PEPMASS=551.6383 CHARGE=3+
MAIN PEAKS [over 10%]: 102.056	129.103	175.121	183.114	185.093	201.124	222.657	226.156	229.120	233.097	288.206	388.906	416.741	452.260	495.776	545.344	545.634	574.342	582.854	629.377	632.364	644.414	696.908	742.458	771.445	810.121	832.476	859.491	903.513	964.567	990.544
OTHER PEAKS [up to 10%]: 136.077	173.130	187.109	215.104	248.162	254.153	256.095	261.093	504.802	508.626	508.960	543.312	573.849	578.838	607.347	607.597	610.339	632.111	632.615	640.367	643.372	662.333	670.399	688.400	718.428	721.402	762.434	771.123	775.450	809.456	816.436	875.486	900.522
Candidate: EMLDPGRIAPEIRR
Probability: 99%
Competing matches: none
Modifications: none; Theoretical neutral mass: 1651.8828 Da; Source protein: Cysteine synthase (DEACI_0293, A0A8S0X182); Protein positions: 12-25; Taxon: Acididesulfobacillus acetoxydans; Observed mass: 1651.893 Da; Residues the ladder does not order: P5-A9, P10-E11, I12-R13
Fragment ions:
ion	m/z
y10²⁺	582.854
parent-H2O³⁺	545.634
y10-NH3²⁺	574.342
y1	175.121
y3²⁺	222.657
a2	233.097
y12²⁺	696.908
a1	102.056
y12-NH3²⁺	688.400
y13³⁺+i	508.960
b2	261.093
y11²⁺	640.367
y13³⁺	508.626
y10-H2O²⁺	573.849
y13²⁺	762.434
y5	670.399

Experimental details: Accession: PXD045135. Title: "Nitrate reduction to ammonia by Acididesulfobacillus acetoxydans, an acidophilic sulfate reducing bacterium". The sample originates from Acididesulfobacillus acetoxydans. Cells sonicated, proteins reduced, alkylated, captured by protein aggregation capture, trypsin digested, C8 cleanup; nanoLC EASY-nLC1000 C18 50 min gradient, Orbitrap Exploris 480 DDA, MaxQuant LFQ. Sample conditions: strain: DSM 29876; material: cells; medium: anoxic basal medium with glycerol and yeast extract; time: mid-exponential phase; treatment: sulfate as electron acceptor (20 mM sulfate). Peptides were produced with trypsin as the protease. Fragmentation was carried out by HCD, with Orbitrap Exploris 480 as the instrument.